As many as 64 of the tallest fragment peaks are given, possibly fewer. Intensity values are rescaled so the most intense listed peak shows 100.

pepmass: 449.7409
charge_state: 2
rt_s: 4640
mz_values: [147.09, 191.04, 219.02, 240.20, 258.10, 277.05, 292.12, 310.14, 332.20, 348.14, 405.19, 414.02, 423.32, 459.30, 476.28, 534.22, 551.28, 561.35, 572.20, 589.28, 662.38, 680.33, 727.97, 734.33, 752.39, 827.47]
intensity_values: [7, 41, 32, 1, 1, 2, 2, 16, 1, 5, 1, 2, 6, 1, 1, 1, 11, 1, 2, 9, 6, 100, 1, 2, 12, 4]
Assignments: 147.09: y1+ +K; 310.14: y2+ +Y; 423.32: y3+ +L; 551.28: y4+ +Q; 680.33: y5+ +E; 827.47: y6+ +F; 414.02: y6++; 219.02: b2+ +AF; 348.14: b3+ +E; 589.28: b5+ +QL; 752.39: b6+ +Y; 662.38: y5-H2O+; 734.33: b6-H2O+; 191.04: a2+
First choice: AFEQLYK
Probability correct: 99%
Elemental formula: C43H63N9O12
Precursor mass error: +8.5 ppm
Matched intensity: 94%
Stretches of unproven order: none

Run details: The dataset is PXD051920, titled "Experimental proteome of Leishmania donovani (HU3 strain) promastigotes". Sample from Leishmania donovani. Protease used: trypsin. MS/MS acquired on LTQ Orbitrap Velos. Fragment tolerance: 0.5 m/z.